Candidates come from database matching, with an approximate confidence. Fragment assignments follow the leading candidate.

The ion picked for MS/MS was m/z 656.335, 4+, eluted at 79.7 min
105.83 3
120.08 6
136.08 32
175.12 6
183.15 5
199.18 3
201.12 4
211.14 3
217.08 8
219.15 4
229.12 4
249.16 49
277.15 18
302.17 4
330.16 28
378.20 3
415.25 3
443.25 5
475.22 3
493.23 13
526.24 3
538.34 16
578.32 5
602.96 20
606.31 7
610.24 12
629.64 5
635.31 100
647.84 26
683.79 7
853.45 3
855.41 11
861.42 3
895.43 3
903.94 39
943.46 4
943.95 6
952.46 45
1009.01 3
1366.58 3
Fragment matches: y1 +R (175.12); y4 +HII (538.34); y7 +EAD (853.45); y11++ (647.84); y15++ (855.41); y16++ +P (903.94); y16+++ (602.96); y17++ +P (952.46); y17+++ (635.31); y18++ +I (1009.01); b2 +YI (277.15); b3 +T (378.20); b4 +D (493.23); b5 +I (606.31); y16-NH3++ (895.43); y17-H2O++ (943.46); y17-NH3++ (943.95); b4-H2O (475.22); a2 (249.16); a5 (578.32); internal IP-CO (183.15); internal DI-CO (201.12); internal IP (211.14); internal TD (217.08); internal DI (229.12); internal ITD (330.16); internal ITDI (443.25); internal PPGNED (610.24); imm(Y) (136.08)
Putative IDs: {"YITDIIPPGNEDLRGDEADHIIR": "99%"}
Elemental formula: C114H180N32O39
Calculated mass: 2621.3085 Da
Explained intensity: 92%
Bonds covered: 11 of 22
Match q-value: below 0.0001
Source protein: Uncharacterized protein (AXG93_1712s1150, A0A176VYW6)

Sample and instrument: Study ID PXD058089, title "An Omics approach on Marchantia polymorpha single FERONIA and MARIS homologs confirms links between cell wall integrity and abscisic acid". Species sampled: Marchantia polymorpha. Experimental condition: run type: fraction series; material: thallus with rhizoids; pooled conditions: Tak-1, Tak-2, Mpfer-1, Mpmri-1; extract: strong cation exchange fractionation; fraction: SCX fraction 8. Proteolytic enzyme: trypsin. Fragment spectra were generated by HCD and measured on Q Exactive Plus.